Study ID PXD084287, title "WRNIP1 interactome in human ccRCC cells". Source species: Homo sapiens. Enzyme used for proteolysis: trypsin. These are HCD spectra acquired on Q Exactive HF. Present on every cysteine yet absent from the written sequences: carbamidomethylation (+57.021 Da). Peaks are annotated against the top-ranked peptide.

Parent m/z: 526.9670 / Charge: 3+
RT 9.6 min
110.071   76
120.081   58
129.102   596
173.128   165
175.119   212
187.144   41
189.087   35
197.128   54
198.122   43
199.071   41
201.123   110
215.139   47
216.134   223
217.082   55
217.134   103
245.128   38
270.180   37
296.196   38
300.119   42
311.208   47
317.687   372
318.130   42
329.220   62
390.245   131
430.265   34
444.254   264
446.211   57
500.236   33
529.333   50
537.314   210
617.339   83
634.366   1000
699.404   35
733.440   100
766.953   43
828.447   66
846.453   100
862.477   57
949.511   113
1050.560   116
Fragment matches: 175.119: y1, 390.245: y3, 537.314: y4, 634.366: y5, 317.687: y5²⁺, 733.440: y6, 862.477: y7, 949.511: y8, 1050.560: y9, 216.134: b2, 329.220: b3, 430.265: b4, 529.333: b5, 846.453: b8, 617.339: y5-NH3, 198.122: b2-H2O, 311.208: b3-H2O, 699.404: b7-H2O, 828.447: b8-H2O, 173.128: int. TV-CO, 187.144: int. IT-CO, 189.087: int. TS, 197.128: int. VP, 199.071: int. SE-H2O, 201.123: int. TV, 215.139: int. IT, 217.082: int. SE, 217.134: int. PF-CO, 245.128: int. PF, 300.119: int. TSE-H2O, 318.130: int. TSE, 120.081: immonium F
Hits: {"SKITVTSEVPFSKR": "99%"}
Formula: C70H119N19O22
Theoretical neutral mass: 1577.8777 Da
Protein's organism: Homo sapiens
Measured neutral mass: 1577.879 Da
Order not shown by the fragments: S1-K2, S12-K13